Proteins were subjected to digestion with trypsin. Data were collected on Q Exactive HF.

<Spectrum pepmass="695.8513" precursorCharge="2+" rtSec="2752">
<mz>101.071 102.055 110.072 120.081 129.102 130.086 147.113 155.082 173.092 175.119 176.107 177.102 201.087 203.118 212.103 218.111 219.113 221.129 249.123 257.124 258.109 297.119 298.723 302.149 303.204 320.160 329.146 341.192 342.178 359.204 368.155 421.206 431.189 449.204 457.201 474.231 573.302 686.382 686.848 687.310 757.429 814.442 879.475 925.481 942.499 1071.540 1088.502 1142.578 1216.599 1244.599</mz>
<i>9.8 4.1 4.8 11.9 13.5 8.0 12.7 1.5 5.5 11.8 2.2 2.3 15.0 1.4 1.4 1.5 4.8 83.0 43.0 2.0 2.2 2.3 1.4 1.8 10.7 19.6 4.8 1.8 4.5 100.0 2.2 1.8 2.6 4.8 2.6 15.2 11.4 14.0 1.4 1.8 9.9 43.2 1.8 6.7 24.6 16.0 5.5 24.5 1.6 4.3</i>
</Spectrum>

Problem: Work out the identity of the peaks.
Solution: 359.204 (y3); 221.129 (a2); 814.442 (y8); 249.123 (b2); 942.499 (y9); 1142.578 (y11); 320.160 (b3); 1071.540 (y10); 474.231 (y4); 201.087 (internal AE); 686.382 (y6); 120.081 (imm. F); 175.119 (y1); 573.302 (y5); 101.071 (imm. Q); 925.481 (y9-NH3); 173.092 (internal AE-CO); 219.113 (internal FA); 329.146 (internal AEQ); 449.204 (b4); 342.178 (y3-NH3); 102.055 (imm. E); 431.189 (b4-H2O); 457.201 (y4-NH3); 258.109 (internal EQ); 257.124 (internal QGA); 341.192 (y3-H2O); 302.149 (b3-H2O); 421.206 (a4); 687.310 (b7-H2O); 686.848 (parent-H2O 2+)

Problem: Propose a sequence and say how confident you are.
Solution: TFAEQGALVDPSR (very high)

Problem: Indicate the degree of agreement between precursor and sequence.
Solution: -0.6 ppm, based on a calculated m/z of 695.8517.

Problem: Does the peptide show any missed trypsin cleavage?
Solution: Count: 0.